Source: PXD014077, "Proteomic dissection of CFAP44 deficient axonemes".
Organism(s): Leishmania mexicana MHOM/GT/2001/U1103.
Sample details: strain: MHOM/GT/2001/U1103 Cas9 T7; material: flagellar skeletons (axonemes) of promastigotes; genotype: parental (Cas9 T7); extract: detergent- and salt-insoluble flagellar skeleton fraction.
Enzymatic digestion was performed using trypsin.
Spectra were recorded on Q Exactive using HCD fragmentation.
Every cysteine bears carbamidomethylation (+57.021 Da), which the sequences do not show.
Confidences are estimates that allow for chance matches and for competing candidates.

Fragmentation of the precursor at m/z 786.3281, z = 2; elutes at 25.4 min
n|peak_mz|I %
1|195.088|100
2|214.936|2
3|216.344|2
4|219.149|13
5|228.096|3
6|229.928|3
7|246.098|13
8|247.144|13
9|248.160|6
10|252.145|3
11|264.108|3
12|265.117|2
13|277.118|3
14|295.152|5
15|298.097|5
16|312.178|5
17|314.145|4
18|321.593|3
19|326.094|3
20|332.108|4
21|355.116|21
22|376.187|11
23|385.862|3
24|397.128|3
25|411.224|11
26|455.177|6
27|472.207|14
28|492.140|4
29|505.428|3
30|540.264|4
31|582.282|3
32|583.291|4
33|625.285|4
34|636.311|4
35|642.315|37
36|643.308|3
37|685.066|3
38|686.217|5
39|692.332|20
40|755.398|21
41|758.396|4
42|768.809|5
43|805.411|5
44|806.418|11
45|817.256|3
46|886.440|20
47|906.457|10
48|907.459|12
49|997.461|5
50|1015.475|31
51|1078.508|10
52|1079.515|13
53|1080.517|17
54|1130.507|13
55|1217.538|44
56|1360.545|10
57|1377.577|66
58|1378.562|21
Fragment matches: 312.178: y2, 472.207: y3, 642.315: y5, 755.398: y6, 886.440: y7, 1015.475: y8, 1130.507: y9, 1217.538: y10, 1377.577: y11, 195.088: b2, 355.116: b3, 686.217: b6, 817.256: b7, 295.152: y2-NH3, 455.177: y3-NH3, 625.285: y5-NH3, 997.461: y8-H2O, 1360.545: y11-NH3, 298.097: int(HC), 332.108: int(SDE), 492.140: int(CSDE)
Best hit: GHCSDEMIGLCHR
Confidence: 0.99
Other contenders: -
Formula: C61H98N22O21S3 | Monoisotopic mass: 1570.6439 Da | Error: -1.4 ppm | Matched intensity: 62% | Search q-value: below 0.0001 | Source protein: Clathrin heavy chain (LMXM_36_1630, E9AST4) | Protein's organism: Leishmania mexicana | Precursor neutral mass: 1570.642 Da